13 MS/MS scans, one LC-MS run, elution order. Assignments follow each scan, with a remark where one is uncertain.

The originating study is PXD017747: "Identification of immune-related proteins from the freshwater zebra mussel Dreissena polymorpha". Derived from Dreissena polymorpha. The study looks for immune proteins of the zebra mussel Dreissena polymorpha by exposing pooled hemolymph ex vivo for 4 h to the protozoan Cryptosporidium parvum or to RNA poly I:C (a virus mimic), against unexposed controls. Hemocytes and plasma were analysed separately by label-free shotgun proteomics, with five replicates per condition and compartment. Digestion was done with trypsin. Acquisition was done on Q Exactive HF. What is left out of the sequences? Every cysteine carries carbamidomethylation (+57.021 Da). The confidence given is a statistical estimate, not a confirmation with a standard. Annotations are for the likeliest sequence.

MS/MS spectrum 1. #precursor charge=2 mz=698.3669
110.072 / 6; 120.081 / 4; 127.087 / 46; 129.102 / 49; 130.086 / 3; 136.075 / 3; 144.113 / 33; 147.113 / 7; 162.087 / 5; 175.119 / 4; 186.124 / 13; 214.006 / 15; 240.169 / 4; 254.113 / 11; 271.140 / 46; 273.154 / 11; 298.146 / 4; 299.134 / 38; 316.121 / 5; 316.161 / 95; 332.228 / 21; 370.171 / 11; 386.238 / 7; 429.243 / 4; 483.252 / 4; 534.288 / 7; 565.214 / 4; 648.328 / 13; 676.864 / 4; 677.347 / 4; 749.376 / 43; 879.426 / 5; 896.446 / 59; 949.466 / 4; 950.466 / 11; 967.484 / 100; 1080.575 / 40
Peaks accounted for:
- 147.113: y1
- 332.228: y3
- 534.288: y5
- 648.328: y6
- 749.376: y7
- 896.446: y8
- 967.484: y9
- 1080.575: y10
- 316.161: b3
- 429.243: b4
- 949.466: b9
- 129.102: y1-H2O
- 130.086: y1-NH3
- 879.426: y8-NH3
- 950.466: y9-NH3
- 298.146: b3-H2O
- 299.134: b3-NH3
- 483.252: b5-NH3
- 186.124: int. GK
- 120.081: imm F
Interpretation: SGK(+43.01)IAFTNSDGKK (0.85)

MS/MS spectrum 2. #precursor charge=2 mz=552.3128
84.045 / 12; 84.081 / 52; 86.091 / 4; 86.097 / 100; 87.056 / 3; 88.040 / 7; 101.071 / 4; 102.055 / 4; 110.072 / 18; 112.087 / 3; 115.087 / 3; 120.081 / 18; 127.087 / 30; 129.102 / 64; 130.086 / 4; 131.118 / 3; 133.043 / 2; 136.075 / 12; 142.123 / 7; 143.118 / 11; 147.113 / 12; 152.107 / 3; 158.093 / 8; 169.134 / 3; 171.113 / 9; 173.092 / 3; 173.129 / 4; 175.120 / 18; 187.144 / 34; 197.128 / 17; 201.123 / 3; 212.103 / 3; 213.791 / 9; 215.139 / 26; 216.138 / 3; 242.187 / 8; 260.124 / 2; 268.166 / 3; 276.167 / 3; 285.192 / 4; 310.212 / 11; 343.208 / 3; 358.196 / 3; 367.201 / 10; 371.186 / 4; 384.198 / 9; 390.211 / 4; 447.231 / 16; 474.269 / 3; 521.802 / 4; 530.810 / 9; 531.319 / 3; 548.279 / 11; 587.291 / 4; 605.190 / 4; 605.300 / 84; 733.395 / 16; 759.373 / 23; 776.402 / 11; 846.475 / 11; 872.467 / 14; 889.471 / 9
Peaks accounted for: -
Interpretation: none found

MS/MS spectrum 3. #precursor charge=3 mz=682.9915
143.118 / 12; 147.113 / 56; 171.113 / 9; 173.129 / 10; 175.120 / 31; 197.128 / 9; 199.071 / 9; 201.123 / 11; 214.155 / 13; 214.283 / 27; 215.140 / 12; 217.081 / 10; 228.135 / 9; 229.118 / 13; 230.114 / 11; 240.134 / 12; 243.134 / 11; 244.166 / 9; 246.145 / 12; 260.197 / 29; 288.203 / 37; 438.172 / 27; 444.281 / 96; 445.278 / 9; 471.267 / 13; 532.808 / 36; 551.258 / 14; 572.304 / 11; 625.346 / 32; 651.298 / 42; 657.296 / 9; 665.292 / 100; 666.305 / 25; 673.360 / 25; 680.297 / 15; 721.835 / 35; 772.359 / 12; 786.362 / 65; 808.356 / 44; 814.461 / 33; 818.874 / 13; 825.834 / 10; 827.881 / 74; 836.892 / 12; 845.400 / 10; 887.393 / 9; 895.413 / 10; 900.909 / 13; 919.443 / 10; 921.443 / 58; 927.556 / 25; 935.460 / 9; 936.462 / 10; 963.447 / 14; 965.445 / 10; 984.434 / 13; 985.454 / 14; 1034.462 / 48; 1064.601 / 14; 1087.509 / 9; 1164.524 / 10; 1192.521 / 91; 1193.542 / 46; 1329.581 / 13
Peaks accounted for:
- 246.145: y2
- 471.267: b4
- 572.304: b5
- 673.360: b6
- 919.443: b8
- 1034.462: b9
- 1192.521: b11
- 1329.581: b12
- 665.292: b12²⁺
- 721.835: b13²⁺
- 786.362: b14²⁺
- 836.892: b15²⁺
- 900.909: b16²⁺
- 228.135: y2-H2O
- 229.118: y2-NH3
- 827.881: b15-H2O²⁺
- 1164.524: a11
Interpretation: RSNITTMDDTGHLETQIN via the M+1 peak (0.99)

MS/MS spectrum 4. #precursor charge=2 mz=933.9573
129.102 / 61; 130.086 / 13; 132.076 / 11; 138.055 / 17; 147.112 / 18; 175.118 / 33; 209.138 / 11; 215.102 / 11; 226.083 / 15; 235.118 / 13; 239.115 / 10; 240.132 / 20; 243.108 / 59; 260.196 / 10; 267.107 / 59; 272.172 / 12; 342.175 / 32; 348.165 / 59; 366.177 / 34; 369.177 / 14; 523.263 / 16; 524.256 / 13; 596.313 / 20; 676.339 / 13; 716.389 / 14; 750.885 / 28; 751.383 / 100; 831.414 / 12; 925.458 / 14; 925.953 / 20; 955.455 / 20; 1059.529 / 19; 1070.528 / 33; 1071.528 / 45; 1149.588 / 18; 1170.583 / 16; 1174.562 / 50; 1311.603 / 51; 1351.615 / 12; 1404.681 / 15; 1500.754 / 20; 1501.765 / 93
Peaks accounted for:
- 175.118: y1
- 524.256: y4
- 1071.528: y9
- 1170.583: y10
- 1404.681: y12
- 1501.765: y13
- 751.383: y13²⁺
- 267.107: b2
- 366.177: b3
- 348.165: b3-H2O
- 239.115: a2
- 925.458: parent-NH3²⁺
- 235.118: int. PH
- 925.953: parent-NH3²⁺ M+1
Interpretation: HEVPPHVFAITDN(+0.98)AYR (0.35)

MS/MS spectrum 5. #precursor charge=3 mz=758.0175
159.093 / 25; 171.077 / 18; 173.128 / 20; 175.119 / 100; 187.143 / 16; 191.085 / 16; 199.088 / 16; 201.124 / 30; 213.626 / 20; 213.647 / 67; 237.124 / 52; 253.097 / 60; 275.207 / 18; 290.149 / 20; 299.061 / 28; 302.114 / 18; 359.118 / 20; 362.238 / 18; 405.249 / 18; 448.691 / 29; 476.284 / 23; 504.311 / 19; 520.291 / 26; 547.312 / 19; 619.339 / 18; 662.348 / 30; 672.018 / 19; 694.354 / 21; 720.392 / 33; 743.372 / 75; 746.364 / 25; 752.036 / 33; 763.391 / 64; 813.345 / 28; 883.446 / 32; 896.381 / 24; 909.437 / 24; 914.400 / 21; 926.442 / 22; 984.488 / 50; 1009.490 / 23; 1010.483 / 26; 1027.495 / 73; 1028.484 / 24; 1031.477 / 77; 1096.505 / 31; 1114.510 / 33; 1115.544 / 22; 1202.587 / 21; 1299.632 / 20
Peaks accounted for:
- 405.249: y3
- 476.284: y4
- 547.312: y5
- 662.348: y6
- 763.391: y7
- 926.442: y8
- 1027.495: y9
- 813.345: b6
- 914.400: b7
- 1114.510: b9
- 746.364: y7-NH3
- 909.437: y8-NH3
- 1009.490: y9-H2O
- 1010.483: y9-NH3
- 253.097: b4-NH3²⁺
- 896.381: b7-H2O
- 448.691: b7-H2O²⁺
- 1096.505: b9-H2O
- 359.118: int. DDQ
Interpretation: KYDDQYTLSMTYTDAASK(+43.01)K (0.70); alternatively KYDDQYTLSMTYTDAASKK(+43.01) (0.15)
The site of the modification is ambiguous.

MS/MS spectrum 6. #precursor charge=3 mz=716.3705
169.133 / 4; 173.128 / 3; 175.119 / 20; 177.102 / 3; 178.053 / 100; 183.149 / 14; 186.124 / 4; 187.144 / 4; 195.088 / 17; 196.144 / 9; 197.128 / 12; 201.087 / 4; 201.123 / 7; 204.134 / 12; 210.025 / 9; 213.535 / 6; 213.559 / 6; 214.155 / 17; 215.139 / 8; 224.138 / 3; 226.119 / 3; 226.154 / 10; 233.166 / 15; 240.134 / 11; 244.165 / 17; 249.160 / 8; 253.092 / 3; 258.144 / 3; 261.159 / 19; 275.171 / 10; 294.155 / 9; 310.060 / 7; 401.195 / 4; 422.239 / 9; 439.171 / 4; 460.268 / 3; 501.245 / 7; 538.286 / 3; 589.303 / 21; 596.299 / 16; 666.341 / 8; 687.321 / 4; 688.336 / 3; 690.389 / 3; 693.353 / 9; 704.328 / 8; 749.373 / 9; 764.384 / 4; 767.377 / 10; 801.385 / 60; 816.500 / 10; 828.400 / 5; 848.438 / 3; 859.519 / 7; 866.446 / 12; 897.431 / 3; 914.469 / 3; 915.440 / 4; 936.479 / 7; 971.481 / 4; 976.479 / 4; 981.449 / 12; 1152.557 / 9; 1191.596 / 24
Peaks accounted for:
- 204.134: y2
- 275.171: y3
- 422.239: y4
- 693.353: y7
- 764.384: y8
- 936.479: y10
- 1152.557: y12
- 195.088: b2
- 294.155: b3
- 538.286: b5
- 666.341: b7
- 767.377: b8
- 866.446: b9
- 186.124: y2-H2O
- 258.144: y3-NH3
- 749.373: b8-H2O
- 848.438: b9-H2O
Interpretation: HGVMIGATVKSEATAAAEFAGK via the M+1 peak (0.99)

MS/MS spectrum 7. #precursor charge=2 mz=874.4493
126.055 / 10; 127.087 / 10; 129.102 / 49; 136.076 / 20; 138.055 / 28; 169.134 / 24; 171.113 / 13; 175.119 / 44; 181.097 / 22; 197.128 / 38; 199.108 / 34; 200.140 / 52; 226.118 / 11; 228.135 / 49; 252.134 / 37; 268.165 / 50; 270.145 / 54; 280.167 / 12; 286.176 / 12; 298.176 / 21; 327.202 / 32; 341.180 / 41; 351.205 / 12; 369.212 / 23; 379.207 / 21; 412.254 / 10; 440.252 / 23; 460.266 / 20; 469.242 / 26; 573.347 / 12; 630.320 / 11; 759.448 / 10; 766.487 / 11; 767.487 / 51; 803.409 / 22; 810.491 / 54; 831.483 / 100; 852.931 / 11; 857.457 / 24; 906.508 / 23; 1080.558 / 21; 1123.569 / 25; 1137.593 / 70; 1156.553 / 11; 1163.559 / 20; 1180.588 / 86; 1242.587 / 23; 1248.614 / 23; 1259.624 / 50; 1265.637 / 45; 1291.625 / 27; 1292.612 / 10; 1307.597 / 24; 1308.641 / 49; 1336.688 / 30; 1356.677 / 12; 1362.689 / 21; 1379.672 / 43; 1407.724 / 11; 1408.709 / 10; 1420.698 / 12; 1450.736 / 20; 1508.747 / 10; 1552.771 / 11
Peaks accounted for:
- 175.119: y1
- 460.266: y3
- 573.347: y4
- 759.448: y6
- 906.508: y7
- 1123.569: y9
- 1180.588: y10
- 1308.641: y11
- 1379.672: y12
- 1450.736: y13
- 197.128: b2
- 298.176: b3
- 369.212: b4
- 440.252: b5
- 1163.559: y10-NH3
- 1291.625: y11-NH3
- 280.167: b3-H2O
- 351.205: b4-H2O
- 169.134: a2
- 412.254: a5
- 252.134: int. PTA-H2O
- 270.145: int. PTA
- 327.202: int. VLN
- 341.180: int. PTAA
- 469.242: int. PTAAQ
Interpretation: VPTAAQGGCFSVLNK(+43.01)R (0.90)

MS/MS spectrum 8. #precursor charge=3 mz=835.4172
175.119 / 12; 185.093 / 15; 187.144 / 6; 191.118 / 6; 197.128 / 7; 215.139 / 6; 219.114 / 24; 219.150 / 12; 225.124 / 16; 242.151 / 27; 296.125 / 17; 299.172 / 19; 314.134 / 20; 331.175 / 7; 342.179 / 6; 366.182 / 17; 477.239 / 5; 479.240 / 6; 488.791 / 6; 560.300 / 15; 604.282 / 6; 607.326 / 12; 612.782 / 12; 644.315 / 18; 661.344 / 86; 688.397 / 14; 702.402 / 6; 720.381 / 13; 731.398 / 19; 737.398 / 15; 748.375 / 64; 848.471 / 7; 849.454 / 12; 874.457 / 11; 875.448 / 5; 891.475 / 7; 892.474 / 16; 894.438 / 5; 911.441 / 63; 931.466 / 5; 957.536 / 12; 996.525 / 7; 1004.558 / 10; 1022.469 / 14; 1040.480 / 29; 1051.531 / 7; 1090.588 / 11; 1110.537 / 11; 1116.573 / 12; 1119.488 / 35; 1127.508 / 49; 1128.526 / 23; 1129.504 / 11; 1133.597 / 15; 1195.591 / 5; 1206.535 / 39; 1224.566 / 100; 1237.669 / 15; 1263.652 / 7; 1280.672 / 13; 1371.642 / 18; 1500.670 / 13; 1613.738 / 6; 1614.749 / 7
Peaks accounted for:
- 661.344: y5
- 331.175: y5²⁺
- 748.375: y6
- 911.441: y7
- 1040.480: y8
- 1127.508: y9
- 1224.566: y10
- 612.782: y10²⁺
- 1371.642: y11
- 1500.670: y12
- 1613.738: y13
- 242.151: b2
- 299.172: b3
- 720.381: b7
- 891.475: b8
- 1004.558: b9
- 1133.597: b10
- 1280.672: b11
- 644.315: y5-NH3
- 366.182: y6-NH3²⁺
- 1022.469: y8-H2O
- 1206.535: y10-H2O
- 604.282: y10-NH3²⁺
- 225.124: b2-NH3
- 874.457: b8-NH3
- 1116.573: b10-NH3
- 1263.652: b11-NH3
- 185.093: int. PS
- 296.125: int. PSE-H2O
- 314.134: int. PSE
- 342.179: int. QGVG
- 1614.749: y13 M+1
Interpretation: IQGVGQHK(+43.01)IEFPSEYSPNRFQ (0.90)

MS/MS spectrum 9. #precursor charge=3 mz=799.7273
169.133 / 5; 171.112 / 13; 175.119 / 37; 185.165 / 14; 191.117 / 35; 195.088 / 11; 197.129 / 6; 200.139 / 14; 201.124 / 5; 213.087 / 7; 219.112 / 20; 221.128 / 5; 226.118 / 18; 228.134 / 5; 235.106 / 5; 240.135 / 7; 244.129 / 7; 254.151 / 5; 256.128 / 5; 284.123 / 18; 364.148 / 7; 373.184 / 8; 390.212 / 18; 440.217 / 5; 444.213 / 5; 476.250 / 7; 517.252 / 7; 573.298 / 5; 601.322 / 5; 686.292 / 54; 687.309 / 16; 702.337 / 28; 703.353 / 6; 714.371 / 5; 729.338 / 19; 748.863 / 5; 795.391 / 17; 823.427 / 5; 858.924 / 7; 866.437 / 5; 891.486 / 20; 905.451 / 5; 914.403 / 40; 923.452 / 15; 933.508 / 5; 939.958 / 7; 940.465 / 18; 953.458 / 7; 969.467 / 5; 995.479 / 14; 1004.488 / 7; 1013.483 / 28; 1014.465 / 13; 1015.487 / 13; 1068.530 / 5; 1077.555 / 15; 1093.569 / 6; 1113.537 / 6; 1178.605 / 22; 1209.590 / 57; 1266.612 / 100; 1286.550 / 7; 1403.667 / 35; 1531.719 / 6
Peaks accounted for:
- 175.119: y1
- 686.292: y5
- 914.403: y7
- 1209.590: y10
- 1266.612: y11
- 1403.667: y12
- 702.337: y12²⁺
- 1531.719: y13
- 939.958: y16²⁺
- 1004.488: y17²⁺
- 219.112: b2
- 390.212: b3
- 866.437: b7
- 373.184: b3-NH3
- 1113.537: b9-H2O
- 191.117: a2
- 169.133: int. PV-CO
- 195.088: int. HG
- 197.129: int. PV
- 235.106: int. YA
- 254.151: int. GPV
- 364.148: int. EYA
- 476.250: int. YALQ
Interpretation: FAK(+43.01)EYALQHGPVVIDCSTYR (0.90)

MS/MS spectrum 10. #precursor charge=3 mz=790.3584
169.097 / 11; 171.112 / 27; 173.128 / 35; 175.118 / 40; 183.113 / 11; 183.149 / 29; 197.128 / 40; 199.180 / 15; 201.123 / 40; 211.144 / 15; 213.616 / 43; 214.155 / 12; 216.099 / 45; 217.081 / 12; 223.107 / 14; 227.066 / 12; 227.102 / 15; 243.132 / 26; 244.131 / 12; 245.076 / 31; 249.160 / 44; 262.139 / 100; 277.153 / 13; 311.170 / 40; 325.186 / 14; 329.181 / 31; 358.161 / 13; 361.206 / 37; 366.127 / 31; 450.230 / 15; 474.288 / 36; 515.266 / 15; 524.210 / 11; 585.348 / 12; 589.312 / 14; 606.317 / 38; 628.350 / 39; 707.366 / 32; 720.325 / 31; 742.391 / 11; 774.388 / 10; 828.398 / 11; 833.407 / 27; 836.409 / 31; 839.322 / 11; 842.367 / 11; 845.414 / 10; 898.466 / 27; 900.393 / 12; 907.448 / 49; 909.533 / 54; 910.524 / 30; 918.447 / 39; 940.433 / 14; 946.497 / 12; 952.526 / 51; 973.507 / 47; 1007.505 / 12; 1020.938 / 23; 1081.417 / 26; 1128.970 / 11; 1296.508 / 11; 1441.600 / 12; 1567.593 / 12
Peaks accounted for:
- 262.139: y2
- 361.206: y3
- 474.288: y4
- 589.312: y5
- 774.388: y7
- 918.447: y9
- 1441.600: y13
- 842.367: y15²⁺
- 1020.938: y18²⁺
- 201.123: b2
- 329.181: b3
- 244.131: y2-H2O
- 183.113: b2-H2O
- 311.170: b3-H2O
- 173.128: a2
- 358.161: int. LED
Interpretation: ISQLEDELEDEQGSNADLVDK plus a sodium ion in place of a proton (+21.982 Da), site not determined (0.90)

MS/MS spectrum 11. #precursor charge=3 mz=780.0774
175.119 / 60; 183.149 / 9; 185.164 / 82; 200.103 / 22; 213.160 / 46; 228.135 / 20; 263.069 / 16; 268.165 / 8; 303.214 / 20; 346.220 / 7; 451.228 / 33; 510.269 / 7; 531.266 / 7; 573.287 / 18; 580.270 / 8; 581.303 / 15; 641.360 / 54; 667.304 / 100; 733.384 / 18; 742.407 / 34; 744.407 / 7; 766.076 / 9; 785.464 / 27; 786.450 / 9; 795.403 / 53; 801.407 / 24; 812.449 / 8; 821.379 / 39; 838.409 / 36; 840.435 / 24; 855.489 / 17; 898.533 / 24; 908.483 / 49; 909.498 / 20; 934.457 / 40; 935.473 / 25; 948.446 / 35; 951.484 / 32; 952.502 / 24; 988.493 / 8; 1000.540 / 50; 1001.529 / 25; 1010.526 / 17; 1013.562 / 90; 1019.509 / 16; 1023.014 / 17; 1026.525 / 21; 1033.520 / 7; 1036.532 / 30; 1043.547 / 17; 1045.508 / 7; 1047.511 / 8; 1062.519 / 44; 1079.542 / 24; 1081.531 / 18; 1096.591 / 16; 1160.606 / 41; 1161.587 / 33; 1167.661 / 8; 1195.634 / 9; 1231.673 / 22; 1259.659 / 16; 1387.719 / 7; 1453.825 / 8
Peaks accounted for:
- 175.119: y1
- 451.228: y3
- 580.270: y4
- 667.304: y5
- 838.409: y6
- 951.484: y7
- 1079.542: y8
- 213.160: b2
- 898.533: b8
- 1013.562: b9
- 1160.606: b10
- 1259.659: b11
- 1387.719: b12
- 821.379: y6-NH3
- 934.457: y7-NH3
- 1062.519: y8-NH3
- 531.266: y8-H2O²⁺
- 1161.587: y9-NH3
- 581.303: y9-NH3²⁺
- 1096.591: b10-CH4SO
- 935.473: b16-H2O²⁺
- 185.164: a2
- 1231.673: a11
- 228.135: int. VQ
- 263.069: int. DM(+15.99)
Interpretation: VIVTRSEIDM(+15.99)VQIK(+43.01)SEFER (0.90)

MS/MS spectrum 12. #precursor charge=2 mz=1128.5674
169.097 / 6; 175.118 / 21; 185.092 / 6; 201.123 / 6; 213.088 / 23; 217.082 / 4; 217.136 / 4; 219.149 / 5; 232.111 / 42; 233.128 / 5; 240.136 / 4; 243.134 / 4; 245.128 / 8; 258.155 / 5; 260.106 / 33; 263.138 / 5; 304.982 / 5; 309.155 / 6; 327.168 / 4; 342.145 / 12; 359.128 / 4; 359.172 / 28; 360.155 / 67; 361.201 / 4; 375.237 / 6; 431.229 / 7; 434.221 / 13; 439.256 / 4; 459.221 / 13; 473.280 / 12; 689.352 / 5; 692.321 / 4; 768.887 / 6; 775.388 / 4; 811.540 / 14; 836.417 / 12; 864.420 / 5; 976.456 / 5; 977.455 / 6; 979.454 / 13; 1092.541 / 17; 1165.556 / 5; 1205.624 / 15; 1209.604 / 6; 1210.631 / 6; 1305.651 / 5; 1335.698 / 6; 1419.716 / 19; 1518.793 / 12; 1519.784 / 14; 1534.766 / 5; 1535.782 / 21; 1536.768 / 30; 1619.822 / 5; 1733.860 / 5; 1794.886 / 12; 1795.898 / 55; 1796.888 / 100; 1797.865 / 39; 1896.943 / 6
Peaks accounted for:
- 175.118: y1
- 473.280: y4
- 689.352: y6
- 836.417: y7
- 1534.766: y13
- 1794.886: y15
- 213.088: b2
- 360.155: b3
- 459.221: b4
- 1419.716: y12-H2O
- 342.145: b3-H2O
- 185.092: a2
- 431.229: a4
- 309.155: int. PTQ-H2O
- 327.168: int. PTQ
- 1535.782: y13 M+1
- 1795.898: y15 M+1
- 1796.888: y15 M+2
Interpretation: DPFVPYPTQCLVFSEGQLR via the M+3 peak (0.80)

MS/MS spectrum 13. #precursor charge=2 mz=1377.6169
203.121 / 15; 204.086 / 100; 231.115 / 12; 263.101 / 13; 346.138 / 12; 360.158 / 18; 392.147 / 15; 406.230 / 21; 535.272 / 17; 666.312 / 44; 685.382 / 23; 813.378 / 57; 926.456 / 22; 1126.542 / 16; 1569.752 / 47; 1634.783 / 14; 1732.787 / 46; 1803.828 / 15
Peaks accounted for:
- 406.230: y4
- 535.272: y5
- 666.312: y6
- 813.378: y7
- 926.456: y8
- 1569.752: y14
- 1732.787: y15
- 1803.828: y16
- 231.115: b2
- 360.158: b3
- 203.121: a2
- 263.101: int. FD
- 392.147: int. EFD
Interpretation: MVEFDEAQAYAEENSLLFMETSAK via the M+1 peak (0.80); alternatively MVEFDEAQ(+0.98)AYAEENSLLFMETSAK (0.10)
A deamidated peptide is hard to tell from a heavier isotope of the unmodified one.